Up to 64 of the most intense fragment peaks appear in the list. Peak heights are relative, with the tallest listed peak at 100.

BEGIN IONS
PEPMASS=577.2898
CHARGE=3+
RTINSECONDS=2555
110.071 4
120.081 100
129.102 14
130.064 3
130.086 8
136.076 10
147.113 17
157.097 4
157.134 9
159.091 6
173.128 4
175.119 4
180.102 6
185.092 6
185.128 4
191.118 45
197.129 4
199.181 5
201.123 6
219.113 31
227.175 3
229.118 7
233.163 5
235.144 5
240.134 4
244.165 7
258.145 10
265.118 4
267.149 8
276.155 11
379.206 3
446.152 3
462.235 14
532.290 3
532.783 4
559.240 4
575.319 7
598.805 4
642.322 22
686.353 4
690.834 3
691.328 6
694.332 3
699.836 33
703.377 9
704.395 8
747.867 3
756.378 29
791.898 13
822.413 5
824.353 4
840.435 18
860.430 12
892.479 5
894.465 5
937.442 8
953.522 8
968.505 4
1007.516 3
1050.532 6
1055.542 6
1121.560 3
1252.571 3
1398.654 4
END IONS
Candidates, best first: {"FAIDSDQLHQLWEK": 0.99}
Elemental formula: C79H116N20O24
Calculated mass: 1728.8471 Da
Cleavages seen: 12 of 13
Fragment ions:
Imm-H 110.07
Imm-F 120.08
y1-H2O 129.10
y1-NH3 130.09
y1 147.11
internal-AI-CO 157.13
Imm-W 159.09
internal-AI 185.13
a2 191.12
internal-ID-CO 201.12
b2 219.11
internal-ID 229.12
y2-H2O 258.15
y2 276.16
internal-QLH 379.21
internal-DSDQ 446.15
y3 462.24
y8-H2O^2+ 532.29
y8-NH3^2+ 532.78
y4 575.32
y9^2+ 598.81
y10^2+ 642.32
y5-NH3 686.35
y11-H2O^2+ 690.83
y11-NH3^2+ 691.33
y11^2+ 699.84
y5 703.38
y12-NH3^2+ 747.87
y12^2+ 756.38
y13^2+ 791.90
y6 840.44
y7 953.52
y11 1398.65

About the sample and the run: Experimental condition: run type: standard. Note that fragmentation was by HCD. Sample: chemically synthesised peptides.